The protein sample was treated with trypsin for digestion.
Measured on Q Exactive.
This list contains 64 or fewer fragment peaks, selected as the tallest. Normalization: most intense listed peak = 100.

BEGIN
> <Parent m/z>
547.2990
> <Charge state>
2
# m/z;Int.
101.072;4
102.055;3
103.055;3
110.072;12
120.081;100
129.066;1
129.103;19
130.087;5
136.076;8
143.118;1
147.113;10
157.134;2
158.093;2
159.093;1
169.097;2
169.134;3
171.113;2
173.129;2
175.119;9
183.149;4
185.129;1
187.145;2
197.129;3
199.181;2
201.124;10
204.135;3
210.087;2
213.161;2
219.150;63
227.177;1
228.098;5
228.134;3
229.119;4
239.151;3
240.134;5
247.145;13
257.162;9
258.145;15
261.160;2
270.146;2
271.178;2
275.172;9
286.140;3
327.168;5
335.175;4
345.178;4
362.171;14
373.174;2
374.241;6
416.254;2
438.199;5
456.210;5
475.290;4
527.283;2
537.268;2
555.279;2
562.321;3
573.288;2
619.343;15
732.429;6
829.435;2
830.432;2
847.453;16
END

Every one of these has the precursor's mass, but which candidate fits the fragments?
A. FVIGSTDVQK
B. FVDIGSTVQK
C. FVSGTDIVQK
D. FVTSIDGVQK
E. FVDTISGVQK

B, that is, FVDIGSTVQK. Matched fragment ions of the b and y series: 5 for A, 10 for B, 5 for C, 5 for D and 7 for E.

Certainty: very strong
What each peak is: 120.081 (immonium F); 219.150 (a2); 129.103 (y1-H2O); 847.453 (y8); 258.145 (y2-NH3); 619.343 (y6); 362.171 (b3); 247.145 (b2); 147.113 (y1); 201.124 (internal-TV); 257.162 (y2-H2O); 275.172 (y2); 732.429 (y7); 374.241 (y3); 130.087 (y1-NH3); 229.119 (internal-DI); 101.072 (immonium Q); 475.290 (y4); 345.178 (internal-GSTV); 286.140 (internal-DIG); 228.134 (internal-VQ); 562.321 (y5); 173.129 (internal-TV-CO); 830.432 (y8-NH3); 373.174 (internal-DIGS); 171.113 (internal-IG); 143.118 (internal-IG-CO)